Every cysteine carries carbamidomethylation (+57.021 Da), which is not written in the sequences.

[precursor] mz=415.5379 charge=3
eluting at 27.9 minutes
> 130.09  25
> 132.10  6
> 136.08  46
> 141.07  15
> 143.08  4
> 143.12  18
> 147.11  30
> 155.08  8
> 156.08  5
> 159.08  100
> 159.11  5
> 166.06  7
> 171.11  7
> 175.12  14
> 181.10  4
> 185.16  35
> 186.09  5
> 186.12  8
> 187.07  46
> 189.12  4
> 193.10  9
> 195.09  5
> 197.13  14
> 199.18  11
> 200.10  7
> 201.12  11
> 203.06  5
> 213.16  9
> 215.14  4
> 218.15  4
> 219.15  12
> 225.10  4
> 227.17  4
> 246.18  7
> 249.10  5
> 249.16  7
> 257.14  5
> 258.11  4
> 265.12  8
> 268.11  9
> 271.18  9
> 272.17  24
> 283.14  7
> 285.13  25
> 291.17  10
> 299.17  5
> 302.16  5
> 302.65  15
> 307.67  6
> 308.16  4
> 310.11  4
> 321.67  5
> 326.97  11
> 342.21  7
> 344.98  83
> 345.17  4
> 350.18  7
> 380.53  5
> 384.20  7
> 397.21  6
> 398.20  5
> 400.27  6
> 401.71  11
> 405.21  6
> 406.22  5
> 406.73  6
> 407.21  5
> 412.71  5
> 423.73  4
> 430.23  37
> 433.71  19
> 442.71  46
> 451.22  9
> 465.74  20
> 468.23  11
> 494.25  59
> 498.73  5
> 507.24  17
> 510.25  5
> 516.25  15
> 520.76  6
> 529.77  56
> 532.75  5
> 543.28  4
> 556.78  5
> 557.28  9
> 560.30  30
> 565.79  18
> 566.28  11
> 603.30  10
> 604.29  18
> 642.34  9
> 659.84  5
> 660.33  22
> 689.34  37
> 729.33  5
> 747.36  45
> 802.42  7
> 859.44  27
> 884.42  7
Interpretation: DAAGAGLECKPR (99%)
Modified residues: only the fixed ones; Chemical formula: C50H85N17O18S; Calculated mass: 1243.5979 Da; Error: -4.9 ppm; Intensity explained: 36%; Cleavages seen: 10 of 11
What each peak is: 159.08: a2; 175.12: y1; 186.09: internal GAG; 187.07: b2; 200.10: internal AAG; 258.11: b3; 272.17: y2; 345.17: y5^2; 400.27: y3; 401.71: y6^2; 430.23: y7^2; 465.74: y8^2; 494.25: y9^2; 520.76: y10-H2O^2; 529.77: y10^2; 556.78: y11-NH3^2; 560.30: y4; 689.34: y5; 802.42: y6; 859.44: y7

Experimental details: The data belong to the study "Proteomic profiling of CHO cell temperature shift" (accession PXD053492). organism=Cricetulus griseus. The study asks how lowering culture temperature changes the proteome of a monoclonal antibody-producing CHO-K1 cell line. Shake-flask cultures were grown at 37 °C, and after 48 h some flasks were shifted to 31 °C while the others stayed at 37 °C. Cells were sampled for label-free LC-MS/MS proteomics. Conditions of this sample: strain: CHO-K1 (monoclonal antibody producing); material: cells; medium: SFM-II; treatment: temperature shift to 31 °C. Digestion: trypsin. The measurements used Orbitrap Eclipse as the mass spectrometer and HCD for fragmentation.